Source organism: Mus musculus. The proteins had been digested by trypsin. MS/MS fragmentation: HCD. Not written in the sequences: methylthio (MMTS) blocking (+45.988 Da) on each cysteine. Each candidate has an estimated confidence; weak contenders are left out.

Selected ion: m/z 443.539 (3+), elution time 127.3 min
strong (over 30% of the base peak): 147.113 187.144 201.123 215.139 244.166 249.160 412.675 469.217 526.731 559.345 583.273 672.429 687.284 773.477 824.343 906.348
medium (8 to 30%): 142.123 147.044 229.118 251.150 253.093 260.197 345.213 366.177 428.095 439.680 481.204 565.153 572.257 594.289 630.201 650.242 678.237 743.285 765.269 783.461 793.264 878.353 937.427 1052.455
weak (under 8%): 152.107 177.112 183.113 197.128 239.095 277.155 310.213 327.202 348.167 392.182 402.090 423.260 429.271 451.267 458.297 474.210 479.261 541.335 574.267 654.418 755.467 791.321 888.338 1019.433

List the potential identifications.
1. YLDLHDCYLK (0.99)

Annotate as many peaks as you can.
* 147.113 = y1
* 260.197 = y2
* 423.260 = y3
* 572.257 = y4
* 687.284 = y5
* 824.343 = y6
* 412.675 = y6++
* 937.427 = y7
* 469.217 = y7++
* 1052.455 = y8
* 526.731 = y8++
* 583.273 = y9++
* 277.155 = b2
* 392.182 = b3
* 906.348 = b7
* 574.267 = y9-H2O++
* 888.338 = b7-H2O
* 249.160 = a2
* 878.353 = a7
* 201.123 = internal LD-CO
* 229.118 = internal LD
* 251.150 = internal LH
* 253.093 = internal HD
* 366.177 = internal DLH
* 402.090 = internal HDC
* 428.095 = internal DCY
* 479.261 = internal LDLH
* 481.204 = internal DLHD
* 565.153 = internal HDCY